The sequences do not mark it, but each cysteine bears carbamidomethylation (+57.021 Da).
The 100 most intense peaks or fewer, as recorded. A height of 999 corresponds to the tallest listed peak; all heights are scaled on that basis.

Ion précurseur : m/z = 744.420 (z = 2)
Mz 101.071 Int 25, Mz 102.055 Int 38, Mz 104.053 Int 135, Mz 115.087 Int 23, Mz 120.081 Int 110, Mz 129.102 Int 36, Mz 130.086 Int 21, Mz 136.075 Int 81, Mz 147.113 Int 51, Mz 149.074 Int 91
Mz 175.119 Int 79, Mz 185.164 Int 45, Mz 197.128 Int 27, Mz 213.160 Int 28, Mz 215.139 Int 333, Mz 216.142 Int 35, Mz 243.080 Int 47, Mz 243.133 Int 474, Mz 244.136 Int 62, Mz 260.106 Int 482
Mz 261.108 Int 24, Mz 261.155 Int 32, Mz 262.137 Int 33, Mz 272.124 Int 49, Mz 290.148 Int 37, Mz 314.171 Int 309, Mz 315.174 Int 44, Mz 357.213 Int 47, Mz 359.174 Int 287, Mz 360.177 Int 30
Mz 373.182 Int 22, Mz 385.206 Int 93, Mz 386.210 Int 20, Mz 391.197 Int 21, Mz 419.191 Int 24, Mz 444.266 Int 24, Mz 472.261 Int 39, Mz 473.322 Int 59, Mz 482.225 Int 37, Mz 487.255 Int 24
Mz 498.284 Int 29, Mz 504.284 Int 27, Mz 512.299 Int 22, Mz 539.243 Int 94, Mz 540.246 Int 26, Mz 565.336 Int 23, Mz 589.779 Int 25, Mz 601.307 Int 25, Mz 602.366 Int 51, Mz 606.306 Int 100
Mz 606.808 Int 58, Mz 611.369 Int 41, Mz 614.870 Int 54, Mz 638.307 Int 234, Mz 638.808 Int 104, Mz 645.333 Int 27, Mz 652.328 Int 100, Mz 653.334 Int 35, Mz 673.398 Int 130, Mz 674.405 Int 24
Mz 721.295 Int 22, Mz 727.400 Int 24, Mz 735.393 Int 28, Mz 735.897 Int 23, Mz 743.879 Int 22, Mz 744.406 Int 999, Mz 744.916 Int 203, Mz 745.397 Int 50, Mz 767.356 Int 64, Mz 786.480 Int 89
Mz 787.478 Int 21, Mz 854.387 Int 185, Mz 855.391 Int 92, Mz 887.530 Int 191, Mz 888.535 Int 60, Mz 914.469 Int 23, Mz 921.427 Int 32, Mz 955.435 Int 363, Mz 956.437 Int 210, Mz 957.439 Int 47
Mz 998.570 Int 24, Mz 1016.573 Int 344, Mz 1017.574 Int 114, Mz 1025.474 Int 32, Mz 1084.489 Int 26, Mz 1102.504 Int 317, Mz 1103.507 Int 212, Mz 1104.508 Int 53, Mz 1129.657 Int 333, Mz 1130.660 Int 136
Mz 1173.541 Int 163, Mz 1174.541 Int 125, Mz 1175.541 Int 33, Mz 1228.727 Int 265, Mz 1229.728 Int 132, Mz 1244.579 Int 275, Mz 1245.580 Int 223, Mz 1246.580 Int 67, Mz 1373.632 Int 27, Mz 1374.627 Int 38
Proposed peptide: MQVIETLAEGLKR
Confidence in the match: 99%
Modified residues: none
Theoretical neutral mass: 1486.8177 Da
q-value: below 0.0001
Neutral mass: 1486.825 Da
Order not fixed by the main ion series: M1-Q2, G10-K12
Fragment matches: immonium Q (101.07); immonium E (102.06); immonium M (104.05); y1 (175.12); b2-NH3 (243.08); b2 (260.11); b2 isotope (261.11); b3 (359.17); b3 isotope (360.18); y8++ (444.27); b4 (472.26); y4 (473.32); y10++ (565.34); b5 (601.31); y5 (602.37); y11++ (614.87); y6 (673.40); y6 isotope (674.41); y7 (786.48); y7 isotope (787.48); y8 (887.53); y8 isotope (888.54); y9-H2O (998.57); y9 (1016.57); y9 isotope (1017.57); y10 (1129.66); y10 isotope (1130.66); y11 (1228.73); y11 isotope (1229.73)
Probably co-isolated: LEAAFTSDLGGYDK, charge 2, m/z 743.86; its peaks: y1 (147.11); b2 (243.13); y2 (262.14); b3 (314.17); b4 (385.21); y4 (482.23); y5 (539.24); y6 (652.33); y7 (767.36); y8 (854.39); y9 (955.44); y10 (1102.50); y11 (1173.54); y12 (1244.58)

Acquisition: Digestion protease: trypsin. The peptide ions were fragmented by HCD; the mass spectrometer was Orbitrap Exploris 480.